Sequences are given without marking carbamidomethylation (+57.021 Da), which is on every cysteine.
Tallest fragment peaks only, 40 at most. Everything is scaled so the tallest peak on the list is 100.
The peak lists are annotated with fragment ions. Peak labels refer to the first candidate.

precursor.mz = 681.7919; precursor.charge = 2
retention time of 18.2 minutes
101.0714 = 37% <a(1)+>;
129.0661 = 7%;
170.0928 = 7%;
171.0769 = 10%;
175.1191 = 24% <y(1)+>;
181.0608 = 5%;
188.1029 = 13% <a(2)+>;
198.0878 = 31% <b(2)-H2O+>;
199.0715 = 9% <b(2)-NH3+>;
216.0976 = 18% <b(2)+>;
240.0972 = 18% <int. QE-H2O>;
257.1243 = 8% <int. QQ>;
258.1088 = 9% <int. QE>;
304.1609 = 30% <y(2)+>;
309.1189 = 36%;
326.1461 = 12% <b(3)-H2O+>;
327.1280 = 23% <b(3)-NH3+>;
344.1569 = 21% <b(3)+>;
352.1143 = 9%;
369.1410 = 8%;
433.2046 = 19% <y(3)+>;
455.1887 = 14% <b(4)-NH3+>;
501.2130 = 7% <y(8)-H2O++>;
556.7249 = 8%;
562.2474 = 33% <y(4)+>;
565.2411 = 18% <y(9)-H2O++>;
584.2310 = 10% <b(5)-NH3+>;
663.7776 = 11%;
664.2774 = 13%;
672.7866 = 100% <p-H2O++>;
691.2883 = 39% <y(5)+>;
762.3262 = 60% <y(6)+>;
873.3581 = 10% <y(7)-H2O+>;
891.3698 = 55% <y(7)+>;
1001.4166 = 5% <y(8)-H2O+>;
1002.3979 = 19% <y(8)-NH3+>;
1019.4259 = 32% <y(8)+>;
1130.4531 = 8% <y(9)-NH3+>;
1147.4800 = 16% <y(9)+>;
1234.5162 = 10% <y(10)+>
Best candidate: QSQQEAEEEER
P(correct): 0.99
Monoisotopic mass: 1361.5695 Da | Precursor error: -0.2 ppm | Bonds covered: 10 of 10 | From protein: Something about silencing protein 10 (UTP3, Q9NQZ2) | Protein positions: 149-159 | Observed mass: 1361.569 Da

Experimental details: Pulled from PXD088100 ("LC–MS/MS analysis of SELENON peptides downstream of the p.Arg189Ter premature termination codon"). The sample was prepared from Homo sapiens. Experimental condition: strain: HEK293; material: cultured cells; genotype: expressing SELENON R189* nonsense variant (FLAG-tagged); treatment: sodium selenite; dose: 1 µM; extract: whole-cell lysate, gel-separated. The peptides result from digestion with trypsin. How were the spectra acquired? On Q Exactive, using HCD.